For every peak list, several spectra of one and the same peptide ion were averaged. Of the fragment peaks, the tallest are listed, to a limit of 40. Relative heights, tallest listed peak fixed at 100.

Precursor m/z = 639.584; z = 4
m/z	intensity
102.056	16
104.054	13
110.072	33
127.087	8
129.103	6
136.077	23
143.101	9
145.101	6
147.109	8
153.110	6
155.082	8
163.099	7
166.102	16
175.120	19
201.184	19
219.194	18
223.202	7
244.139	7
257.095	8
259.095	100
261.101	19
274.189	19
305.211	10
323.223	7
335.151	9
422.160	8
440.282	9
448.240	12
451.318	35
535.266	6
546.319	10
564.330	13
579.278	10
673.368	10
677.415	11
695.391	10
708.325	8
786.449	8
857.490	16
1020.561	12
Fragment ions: {"175.120": "y(1)", "335.151": "y(2)", "448.240": "y(3)", "579.278": "y(4)", "708.325": "y(5)", "564.330": "b(3)", "677.415": "b(4)", "546.319": "b(3)-H2O", "102.056": "imm E", "104.054": "imm M", "110.072": "imm H", "136.077": "imm Y", "305.211": "cleaved tag"}
Best hit: (itraq8)-GTTIILTTHYLEEAEMLC(cam)R
Certainty: good, 90%
Mods: an iTRAQ 8-plex tag on the N-terminus and carbamidomethylation on C18
Elemental formula: C104[13C]7H183N28[15N]O35S2
Calculated monoisotopic mass: 2554.3078 Da
Intensity explained: 32%
Backbone bonds with an ion: 7 of 18
Protein match: Uncharacterized ABC transporter ATP-binding protein YadG (yadG, P36879)

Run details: The sample originates from Escherichia coli. The method of fragmentation was HCD.